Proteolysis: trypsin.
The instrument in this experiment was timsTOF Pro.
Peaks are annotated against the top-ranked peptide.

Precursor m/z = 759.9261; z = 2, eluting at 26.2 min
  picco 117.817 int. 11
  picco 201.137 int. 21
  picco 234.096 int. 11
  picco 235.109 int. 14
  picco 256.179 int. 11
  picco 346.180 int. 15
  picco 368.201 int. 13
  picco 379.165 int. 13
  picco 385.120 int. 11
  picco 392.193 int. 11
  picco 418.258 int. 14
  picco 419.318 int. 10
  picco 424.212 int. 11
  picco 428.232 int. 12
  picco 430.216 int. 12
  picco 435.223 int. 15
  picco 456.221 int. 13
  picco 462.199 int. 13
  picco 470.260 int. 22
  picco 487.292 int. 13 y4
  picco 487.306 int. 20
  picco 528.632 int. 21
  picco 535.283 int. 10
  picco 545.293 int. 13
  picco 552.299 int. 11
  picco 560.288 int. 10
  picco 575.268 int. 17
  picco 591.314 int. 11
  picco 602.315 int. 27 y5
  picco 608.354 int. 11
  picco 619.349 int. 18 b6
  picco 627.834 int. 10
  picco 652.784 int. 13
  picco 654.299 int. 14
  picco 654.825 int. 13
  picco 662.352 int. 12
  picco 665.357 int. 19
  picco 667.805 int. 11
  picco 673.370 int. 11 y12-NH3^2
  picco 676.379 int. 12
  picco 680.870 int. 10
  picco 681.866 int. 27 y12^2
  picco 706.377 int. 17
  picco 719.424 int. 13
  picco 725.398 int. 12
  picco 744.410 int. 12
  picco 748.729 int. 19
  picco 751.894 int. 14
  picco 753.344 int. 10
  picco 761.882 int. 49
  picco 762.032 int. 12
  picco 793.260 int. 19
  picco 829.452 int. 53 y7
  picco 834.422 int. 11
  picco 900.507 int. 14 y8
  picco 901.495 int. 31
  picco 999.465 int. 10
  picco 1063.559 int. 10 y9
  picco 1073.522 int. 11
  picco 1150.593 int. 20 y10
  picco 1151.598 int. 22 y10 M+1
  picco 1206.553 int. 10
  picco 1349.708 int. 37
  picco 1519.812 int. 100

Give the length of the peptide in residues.
Peptide length = 14 residues.

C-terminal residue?
Arginine [R].

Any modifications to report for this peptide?
The answer is no.

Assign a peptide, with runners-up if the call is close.
#1 GVVLSYANLDAQLR (0.90)

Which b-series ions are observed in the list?
b6.

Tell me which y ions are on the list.
y4, y5, y7, y8, y9, y10 and y12.

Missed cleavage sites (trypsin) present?
Zero missed sites.

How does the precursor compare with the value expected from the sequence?
The mass error is +11.5 ppm, as the calculated m/z is 759.9174.